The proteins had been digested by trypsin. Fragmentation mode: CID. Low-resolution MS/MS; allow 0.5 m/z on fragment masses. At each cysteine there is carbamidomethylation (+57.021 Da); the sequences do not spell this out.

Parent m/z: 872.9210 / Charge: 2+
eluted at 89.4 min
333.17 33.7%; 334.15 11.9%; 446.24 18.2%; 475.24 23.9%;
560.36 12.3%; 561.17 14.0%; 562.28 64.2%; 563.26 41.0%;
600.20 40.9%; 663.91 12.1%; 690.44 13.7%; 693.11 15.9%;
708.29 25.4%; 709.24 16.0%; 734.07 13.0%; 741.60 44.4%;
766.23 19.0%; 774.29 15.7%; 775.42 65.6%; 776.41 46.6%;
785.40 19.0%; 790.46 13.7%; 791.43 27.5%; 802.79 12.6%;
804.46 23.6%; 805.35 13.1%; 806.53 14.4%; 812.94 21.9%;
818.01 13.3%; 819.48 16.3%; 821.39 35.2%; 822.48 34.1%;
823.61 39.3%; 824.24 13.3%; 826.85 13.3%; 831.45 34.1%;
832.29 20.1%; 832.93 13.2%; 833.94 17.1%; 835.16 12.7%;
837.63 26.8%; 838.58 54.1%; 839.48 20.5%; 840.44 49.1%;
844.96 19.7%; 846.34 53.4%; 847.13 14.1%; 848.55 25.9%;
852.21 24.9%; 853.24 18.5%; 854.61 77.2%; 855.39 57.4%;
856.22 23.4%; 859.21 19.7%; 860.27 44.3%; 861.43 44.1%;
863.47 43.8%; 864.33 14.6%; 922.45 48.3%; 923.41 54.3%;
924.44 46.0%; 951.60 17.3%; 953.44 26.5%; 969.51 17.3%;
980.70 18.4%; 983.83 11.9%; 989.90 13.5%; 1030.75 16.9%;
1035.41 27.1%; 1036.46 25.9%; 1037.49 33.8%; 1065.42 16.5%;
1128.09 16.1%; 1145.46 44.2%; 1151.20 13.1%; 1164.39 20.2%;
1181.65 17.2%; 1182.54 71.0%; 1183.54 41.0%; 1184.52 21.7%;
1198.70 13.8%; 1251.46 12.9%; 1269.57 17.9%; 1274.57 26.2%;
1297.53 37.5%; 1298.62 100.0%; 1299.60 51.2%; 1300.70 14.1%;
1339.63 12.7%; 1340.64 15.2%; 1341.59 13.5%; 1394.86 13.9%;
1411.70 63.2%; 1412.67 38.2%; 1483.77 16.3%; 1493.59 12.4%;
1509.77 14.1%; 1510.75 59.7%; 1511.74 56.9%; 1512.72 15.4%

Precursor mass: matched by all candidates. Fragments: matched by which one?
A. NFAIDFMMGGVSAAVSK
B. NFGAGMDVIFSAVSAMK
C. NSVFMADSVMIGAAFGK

The answer is A.

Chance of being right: 99%
Peak annotations: 475.24 [y5], 562.28 [y6 +S], 775.42 [y9 +GGV], 1037.49 [y11 +MM], 1299.60 [y13 +DF], 1483.77 [y15 +AI], 446.24 [b4], 561.17 [b5 +D], 708.29 [b6 +F], 821.39 [b7-H2O], 953.44 [b8-NH3], 333.17 [y3 or b3], 1412.67 [y14 or b14], 1300.70 [y13 isotope]